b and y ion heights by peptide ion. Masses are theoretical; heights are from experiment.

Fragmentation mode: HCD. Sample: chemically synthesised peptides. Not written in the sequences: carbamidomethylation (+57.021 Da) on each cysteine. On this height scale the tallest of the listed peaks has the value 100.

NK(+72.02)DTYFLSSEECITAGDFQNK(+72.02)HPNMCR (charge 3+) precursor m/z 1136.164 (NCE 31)
315.166, 100 <b2> / 1128.521, 98 <b9> / 430.193, 40 <b3> / 694.304, 24 <b5> /
531.241, 19 <b4> / 175.119, 18 <y1> / 1546.663, 12 <y25++> / 954.457, 8 <b7> /
677.286, 8 <y5> / 233.599, 7 <y3++> / 841.373, 7 <b6> / 1386.606, 6 <b11> /
1041.489, 6 <b8> / 1297.074, 5 <b21++> / 1546.637, 3 <b12> / 407.676, 3 <y6++> /
466.190, 2 <y3> / 1257.563, 2 <b10> / 1283.560, 2 <y21++> / 266.124, 2 <b4++> /
814.345, 2 <y6> / 1489.149, 1 <y24++> / 1659.721, 1 <b13> / 823.862, 1 <y13++> /
564.764, 1 <b9++> / 773.822, 1 <b12++> / 880.888, 1 <b14++> / 564.755, 1 <y8++>

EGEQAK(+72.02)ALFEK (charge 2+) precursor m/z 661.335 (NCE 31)
878.498, 100 <y7> / 147.113, 94 <y1> / 607.345, 71 <y5> / 187.071, 64 <b2> /
423.224, 56 <y3> / 807.461, 56 <y6> / 276.155, 43 <y2> / 536.308, 30 <y4> /
1006.557, 25 <y8> / 515.210, 7 <b5> / 1135.599, 7 <y9> / 444.173, 4 <b4> /
404.234, 3 <y6++> / 439.753, 3 <y7++> / 1175.558, 2 <b10> / 358.167, 2 <b6++>

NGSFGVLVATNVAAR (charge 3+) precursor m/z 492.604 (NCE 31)
702.389, 100 <y7> / 631.352, 65 <y6> / 175.119, 52 <y1> / 530.305, 48 <y5> /
317.193, 44 <y3> / 172.072, 40 <b2> / 801.458, 29 <y8> / 416.262, 27 <y4> /
562.262, 23 <b6> / 259.104, 14 <b3> / 246.156, 12 <y2> / 675.346, 11 <b7> /
159.100, 11 <y3++> / 463.194, 4 <b5> / 845.452, 4 <b9> / 914.542, 3 <y9> /
401.233, 3 <y8++> / 681.380, 3 <y14++> / 609.354, 2 <y12++> / 457.775, 2 <y9++> /
946.499, 2 <b10> / 208.634, 1 <y4++> / 1013.610, 1 <y10>

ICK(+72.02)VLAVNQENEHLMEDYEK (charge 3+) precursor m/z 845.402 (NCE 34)
147.113, 100 <y1> / 814.329, 71 <y6> / 927.413, 63 <y7> / 1064.472, 59 <y8> /
683.288, 57 <y5> / 439.219, 54 <y3> / 839.854, 46 <y13++> / 889.388, 45 <y14++> /
1678.701, 45 <y13> / 1436.600, 44 <y11> / 981.449, 43 <y16++> / 554.246, 36 <y4> /
1307.557, 36 <y10> / 276.155, 27 <y2> / 924.907, 26 <y15++> / 1030.983, 20 <y17++>

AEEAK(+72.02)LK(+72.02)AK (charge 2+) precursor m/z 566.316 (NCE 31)
201.087, 100 <b2> / 931.546, 51 <y7> / 802.503, 48 <y6> / 531.350, 46 <y4> /
418.266, 44 <y3> / 147.113, 33 <y1> / 218.150, 30 <y2> / 731.466, 28 <y5> /
330.130, 22 <b3> / 366.237, 10 <y5++> / 401.167, 4 <b4> / 601.283, 4 <b5> /
401.755, 3 <y6++> / 301.145, 2 <b5++> / 1060.589, 1 <y8>